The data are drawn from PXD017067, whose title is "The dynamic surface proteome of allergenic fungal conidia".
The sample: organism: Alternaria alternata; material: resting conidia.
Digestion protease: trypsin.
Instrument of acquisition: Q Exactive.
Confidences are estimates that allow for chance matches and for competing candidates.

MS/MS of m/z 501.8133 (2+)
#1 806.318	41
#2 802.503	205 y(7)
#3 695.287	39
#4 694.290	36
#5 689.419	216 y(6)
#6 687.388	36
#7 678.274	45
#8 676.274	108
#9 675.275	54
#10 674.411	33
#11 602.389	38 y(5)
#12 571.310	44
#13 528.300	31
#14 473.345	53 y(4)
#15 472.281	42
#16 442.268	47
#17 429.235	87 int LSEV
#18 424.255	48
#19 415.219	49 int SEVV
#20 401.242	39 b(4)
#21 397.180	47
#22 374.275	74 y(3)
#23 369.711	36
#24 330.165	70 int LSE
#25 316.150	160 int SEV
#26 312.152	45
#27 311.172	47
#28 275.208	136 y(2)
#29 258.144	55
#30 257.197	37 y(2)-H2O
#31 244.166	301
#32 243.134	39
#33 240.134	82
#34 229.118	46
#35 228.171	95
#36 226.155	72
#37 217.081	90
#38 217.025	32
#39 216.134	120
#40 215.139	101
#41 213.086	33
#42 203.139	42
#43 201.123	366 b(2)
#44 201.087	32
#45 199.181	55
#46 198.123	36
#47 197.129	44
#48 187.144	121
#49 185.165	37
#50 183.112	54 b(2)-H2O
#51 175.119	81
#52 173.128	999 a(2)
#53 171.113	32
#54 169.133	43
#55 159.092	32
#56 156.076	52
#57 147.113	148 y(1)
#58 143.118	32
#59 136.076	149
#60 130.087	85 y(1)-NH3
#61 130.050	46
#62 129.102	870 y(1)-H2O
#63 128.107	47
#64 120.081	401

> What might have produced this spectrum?
SLLSEVVKK
Confidence: 0.99
Also possible: none in contention

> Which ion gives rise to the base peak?
m/z 173.128 is assigned as a(2), that is, the first 2 residues (SL), charge 1+, minus CO.

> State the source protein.
PHD-type domain-containing protein (CC77DRAFT_1033834, A0A177DDF2, Alternaria alternata), residues 516 to 524; number of other genes with the same peptide: 1.

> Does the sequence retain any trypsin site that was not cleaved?
Yes: after K8 (1 in all).